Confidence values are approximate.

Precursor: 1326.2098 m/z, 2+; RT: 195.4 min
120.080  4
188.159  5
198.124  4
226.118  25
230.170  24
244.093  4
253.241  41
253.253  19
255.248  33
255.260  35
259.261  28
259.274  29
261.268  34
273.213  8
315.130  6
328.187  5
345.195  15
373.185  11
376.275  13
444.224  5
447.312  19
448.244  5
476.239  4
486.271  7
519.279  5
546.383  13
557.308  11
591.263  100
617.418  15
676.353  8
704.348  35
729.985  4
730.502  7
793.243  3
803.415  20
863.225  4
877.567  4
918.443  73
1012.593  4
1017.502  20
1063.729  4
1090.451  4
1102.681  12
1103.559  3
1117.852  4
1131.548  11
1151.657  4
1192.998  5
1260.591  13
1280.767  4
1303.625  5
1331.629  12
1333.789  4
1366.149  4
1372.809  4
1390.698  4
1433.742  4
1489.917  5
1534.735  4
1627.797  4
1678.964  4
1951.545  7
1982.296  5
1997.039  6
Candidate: (+229.16)-DMDIVDVNEAFAPQFLAVAK(+229.16)
Conf.: 99%
Mods: a TMT 6/10/11-plex tag on the N-terminus and a TMT 6/10/11-plex tag on K20
Formula: C115[13C]8H193N25[15N]2O35S
Calculated mass: 2650.4082 Da
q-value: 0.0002
Matched peaks: 120.080 = immonium F | 198.124 = internal PQ-28 | 226.118 = internal PQ | 230.170 = intact tag | 244.093 = internal NE | 315.130 = internal NEA | 328.187 = internal DIV | 345.195 = b1 | 373.185 = internal PQF | 376.275 = y1 | 444.224 = internal FAPQ | 447.312 = y2 | 448.244 = a2 | 476.239 = b2 | 486.271 = internal PQFL | 546.383 = y3 | 557.308 = internal PQFLA | 591.263 = b3 | 617.418 = y4 | 676.353 = a4 | 704.348 = b4 | 730.502 = y5 | 803.415 = b5 | 877.567 = y6 | 918.443 = b6 | 1017.502 = b7 | 1102.681 = y8 | 1103.559 = a8 | 1131.548 = b8 | 1260.591 = b9 | 1331.629 = b10

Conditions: The sample under study is from Mytilus galloprovincialis. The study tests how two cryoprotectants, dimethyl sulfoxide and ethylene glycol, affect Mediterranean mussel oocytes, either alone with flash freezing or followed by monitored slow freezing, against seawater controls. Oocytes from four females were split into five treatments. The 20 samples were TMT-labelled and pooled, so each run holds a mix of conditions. The enzyme used for digestion was trypsin. The peptides were measured on LTQ Orbitrap Elite.